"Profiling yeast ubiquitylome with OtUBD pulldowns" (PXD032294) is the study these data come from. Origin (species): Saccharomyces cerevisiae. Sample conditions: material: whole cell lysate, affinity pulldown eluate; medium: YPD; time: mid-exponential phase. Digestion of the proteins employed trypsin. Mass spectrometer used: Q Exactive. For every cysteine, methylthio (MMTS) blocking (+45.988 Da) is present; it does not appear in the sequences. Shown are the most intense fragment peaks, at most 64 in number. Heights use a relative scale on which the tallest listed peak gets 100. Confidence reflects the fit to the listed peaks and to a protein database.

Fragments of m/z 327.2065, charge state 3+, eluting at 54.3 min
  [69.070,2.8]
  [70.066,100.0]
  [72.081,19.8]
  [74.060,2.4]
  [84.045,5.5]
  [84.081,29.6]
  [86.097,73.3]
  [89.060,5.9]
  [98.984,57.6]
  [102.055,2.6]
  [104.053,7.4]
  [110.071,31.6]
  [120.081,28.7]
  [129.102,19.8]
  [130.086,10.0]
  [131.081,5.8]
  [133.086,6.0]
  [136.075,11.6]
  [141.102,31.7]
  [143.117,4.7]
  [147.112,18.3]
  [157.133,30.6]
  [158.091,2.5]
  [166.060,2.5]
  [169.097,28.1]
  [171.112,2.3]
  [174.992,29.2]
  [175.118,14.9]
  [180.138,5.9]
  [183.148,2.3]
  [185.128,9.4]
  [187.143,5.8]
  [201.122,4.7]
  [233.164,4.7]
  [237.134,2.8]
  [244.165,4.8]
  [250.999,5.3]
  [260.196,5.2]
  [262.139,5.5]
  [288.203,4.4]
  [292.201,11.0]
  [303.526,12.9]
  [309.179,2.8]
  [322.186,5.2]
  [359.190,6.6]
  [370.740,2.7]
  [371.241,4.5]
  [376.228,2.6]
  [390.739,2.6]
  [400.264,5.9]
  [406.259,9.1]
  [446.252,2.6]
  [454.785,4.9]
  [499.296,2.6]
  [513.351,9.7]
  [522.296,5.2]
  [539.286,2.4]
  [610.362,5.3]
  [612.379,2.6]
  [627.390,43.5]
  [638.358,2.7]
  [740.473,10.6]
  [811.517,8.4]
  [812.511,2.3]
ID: APAINLRPK - 99%
Elemental formula: C44H78N14O11
Theoretical neutral mass: 978.5974 Da
Mass error: +0.2 ppm
Cleavages seen: 8 of 8
Taxon: Saccharomyces cerevisiae
Neutral mass: 978.598 Da
Order not fixed by the main ion series: none
Peaks accounted for: 70.07 imm(P) | 74.06 y1(2+) | 84.08 imm(K-NH3) | 86.10 imm(L/I) | 129.10 y1-H2O | 130.09 y1-NH3 | 141.10 a2 | 147.11 y1 | 157.13 internal-AI-CO | 169.10 b2 | 185.13 internal-AI | 244.17 y2 | 303.53 y8(3+) | 370.74 y6(2+) | 400.26 y3 | 406.26 y7(2+) | 454.79 y8(2+) | 513.35 y4 | 610.36 y5-NH3 | 627.39 y5 | 740.47 y6 | 811.52 y7